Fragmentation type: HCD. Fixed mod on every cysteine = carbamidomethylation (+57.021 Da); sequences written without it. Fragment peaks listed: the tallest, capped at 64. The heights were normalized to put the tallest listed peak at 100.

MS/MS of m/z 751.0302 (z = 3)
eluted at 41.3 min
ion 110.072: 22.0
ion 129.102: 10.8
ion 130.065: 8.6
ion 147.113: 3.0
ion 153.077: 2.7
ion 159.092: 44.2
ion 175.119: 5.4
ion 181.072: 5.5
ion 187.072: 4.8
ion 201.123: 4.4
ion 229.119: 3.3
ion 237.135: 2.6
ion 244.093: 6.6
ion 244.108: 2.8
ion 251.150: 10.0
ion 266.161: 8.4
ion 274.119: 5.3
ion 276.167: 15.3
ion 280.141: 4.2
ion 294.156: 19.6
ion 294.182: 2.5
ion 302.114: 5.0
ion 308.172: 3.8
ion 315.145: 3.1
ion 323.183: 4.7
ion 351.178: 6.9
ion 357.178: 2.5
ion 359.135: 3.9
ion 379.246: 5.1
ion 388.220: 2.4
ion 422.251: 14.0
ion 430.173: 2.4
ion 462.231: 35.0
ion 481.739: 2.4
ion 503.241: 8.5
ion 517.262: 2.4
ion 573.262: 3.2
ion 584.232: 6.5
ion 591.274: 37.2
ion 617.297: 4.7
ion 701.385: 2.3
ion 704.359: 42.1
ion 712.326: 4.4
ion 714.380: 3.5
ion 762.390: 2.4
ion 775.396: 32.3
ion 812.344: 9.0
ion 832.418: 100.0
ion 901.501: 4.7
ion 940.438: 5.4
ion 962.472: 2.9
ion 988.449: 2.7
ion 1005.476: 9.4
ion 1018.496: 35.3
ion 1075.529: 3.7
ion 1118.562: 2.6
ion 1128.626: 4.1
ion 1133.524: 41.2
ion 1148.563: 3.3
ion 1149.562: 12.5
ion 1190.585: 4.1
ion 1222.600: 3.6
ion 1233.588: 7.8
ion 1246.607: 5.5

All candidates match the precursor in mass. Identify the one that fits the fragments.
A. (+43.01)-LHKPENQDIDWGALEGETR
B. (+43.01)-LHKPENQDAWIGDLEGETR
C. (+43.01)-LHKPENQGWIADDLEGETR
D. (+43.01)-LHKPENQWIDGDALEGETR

A, which is (+43.01)-LHKPENQDIDWGALEGETR. Matching b and y ions: 18 for A, 12 for B, 9 for C and 10 for D.

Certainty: confident
Annotation:
175.119	y1
276.167	y2
462.231	y4
591.274	y5
704.359	y6
775.396	y7
832.418	y8
1018.496	y9
1133.524	y10
1246.607	y11
294.156	b2
422.251	b3
762.390	b6
1005.476	b8
503.241	b8++
1118.562	b9
1233.588	b10
617.297	b10++
573.262	y5-H2O
251.150	b4-H2O++
129.102	a1
266.161	a2
187.072	EG internal
201.123	DI-CO internal
229.119	DI internal
244.093	EN internal
244.108	WG internal
274.119	DW-CO internal
302.114	DW internal
315.145	WGA internal
357.178	QDI internal
359.135	DWG internal
430.173	DWGA internal
584.232	PENQD internal
110.072	imm. H
159.092	imm. W